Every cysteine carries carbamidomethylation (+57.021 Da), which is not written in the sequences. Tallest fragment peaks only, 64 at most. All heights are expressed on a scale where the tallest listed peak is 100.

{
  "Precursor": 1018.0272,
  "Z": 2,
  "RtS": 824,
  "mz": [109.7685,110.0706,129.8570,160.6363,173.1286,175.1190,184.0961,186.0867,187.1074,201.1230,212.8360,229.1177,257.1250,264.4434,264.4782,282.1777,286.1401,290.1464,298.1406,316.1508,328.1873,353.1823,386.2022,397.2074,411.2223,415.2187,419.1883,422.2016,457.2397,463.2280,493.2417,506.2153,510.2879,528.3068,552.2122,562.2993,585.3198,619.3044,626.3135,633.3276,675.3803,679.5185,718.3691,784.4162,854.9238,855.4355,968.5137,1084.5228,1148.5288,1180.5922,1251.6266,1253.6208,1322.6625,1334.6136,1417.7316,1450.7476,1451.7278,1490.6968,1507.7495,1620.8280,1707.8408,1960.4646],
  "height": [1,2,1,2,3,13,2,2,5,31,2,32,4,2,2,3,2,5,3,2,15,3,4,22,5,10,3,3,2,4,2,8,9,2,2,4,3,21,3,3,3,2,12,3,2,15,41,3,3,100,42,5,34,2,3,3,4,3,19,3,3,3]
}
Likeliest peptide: DLVSLGQAAPDLHVLSEDR [0.99]
PTMs: none
Monoisotopic mass: 2034.0382 Da
Matched intensity: 87%
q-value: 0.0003
Measured neutral mass: 2034.040 Da
Peaks accounted for:
y1	175.1190
y2	290.1464
y3	419.1883
y4	506.2153
y5	619.3044
y6	718.3691
y7	855.4355
y8	968.5137
y10	1180.5922
y11	1251.6266
y11(2+)	626.3135
y12	1322.6625
y13	1450.7476
y14	1507.7495
y15	1620.8280
y16	1707.8408
b2	229.1177
b3	328.1873
b4	415.2187
b5	528.3068
b6	585.3198
b8	784.4162
y14-NH3	1490.6968
b4-H2O	397.2074
b5-H2O	510.2879
a2	201.1230
int GQ	186.0867
int VS	187.1074
int GQA	257.1250
int SLGQ	386.2022
int PDLH	463.2280
int PDLHV	562.2993
int PDLHVL	675.3803
imm H	110.0706

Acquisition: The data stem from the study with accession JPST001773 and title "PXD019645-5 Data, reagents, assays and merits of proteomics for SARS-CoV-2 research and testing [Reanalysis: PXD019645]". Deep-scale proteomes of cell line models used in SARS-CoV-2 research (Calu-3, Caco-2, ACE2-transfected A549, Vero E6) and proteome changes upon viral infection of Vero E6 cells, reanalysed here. Proteins were subjected to digestion with trypsin. Acquired on Orbitrap Fusion Lumos.